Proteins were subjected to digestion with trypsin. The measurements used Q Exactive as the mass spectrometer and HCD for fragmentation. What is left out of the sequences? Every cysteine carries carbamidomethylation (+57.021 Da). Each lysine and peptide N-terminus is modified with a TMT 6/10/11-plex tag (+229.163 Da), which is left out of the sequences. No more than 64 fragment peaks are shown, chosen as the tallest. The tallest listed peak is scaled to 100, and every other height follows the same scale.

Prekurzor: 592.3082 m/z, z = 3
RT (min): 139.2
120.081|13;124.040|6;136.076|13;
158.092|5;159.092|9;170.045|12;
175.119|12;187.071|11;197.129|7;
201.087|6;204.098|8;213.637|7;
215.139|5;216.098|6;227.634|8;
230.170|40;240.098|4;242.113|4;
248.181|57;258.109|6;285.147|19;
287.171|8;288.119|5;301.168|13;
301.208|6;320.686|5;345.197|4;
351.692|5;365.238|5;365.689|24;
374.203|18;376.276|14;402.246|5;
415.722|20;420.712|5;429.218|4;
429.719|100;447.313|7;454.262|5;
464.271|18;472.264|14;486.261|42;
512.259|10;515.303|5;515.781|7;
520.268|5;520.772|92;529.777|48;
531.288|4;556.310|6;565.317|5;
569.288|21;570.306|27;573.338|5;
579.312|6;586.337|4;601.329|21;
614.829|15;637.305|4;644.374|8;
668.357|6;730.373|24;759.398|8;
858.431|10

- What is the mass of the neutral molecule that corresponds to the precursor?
  Take the m/z, subtract 1.00728, multiply what remains by 3, and you get 1773.903 Da.

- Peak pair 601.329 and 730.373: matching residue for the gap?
  A difference of 129.044 is observed; it matches glutamate (E), residue mass 129.043.

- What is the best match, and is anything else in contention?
  AYHEQLSVAEITNA (99%)

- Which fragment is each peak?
  136.076 -> imm Y | 187.071 -> y2-NH3 | 197.129 -> int. IT-H2O | 201.087 -> int. AE | 204.098 -> y2 | 215.139 -> int. IT | 216.098 -> int. TN | 230.170 -> cleaved tag | 240.098 -> int. EQ-H2O | 258.109 -> int. EQ | 288.119 -> y3-NH3 | 301.168 -> b3++ | 301.208 -> b1 | 365.689 -> b4++ | 420.712 -> b5-H2O++ | 429.719 -> b5++ | 464.271 -> b2 | 486.261 -> b6++ | 520.772 -> b7-H2O++ | 529.777 -> b7++ | 570.306 -> b8-H2O++ | 573.338 -> a3 | 579.312 -> b8++ | 601.329 -> b3 | 614.829 -> b9++ | 730.373 -> b4 | 858.431 -> b5

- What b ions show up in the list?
  b1, b2, b3, b4, b5, b6, b7, b8 and b9.

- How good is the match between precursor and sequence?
  The expected m/z is 592.3106, making the error -4.1 ppm.

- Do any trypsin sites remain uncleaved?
  None.

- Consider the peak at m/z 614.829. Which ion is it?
  The signal at m/z 614.829 corresponds to b9++, namely the first 9 residues (AYHEQLSVA), charge 2+.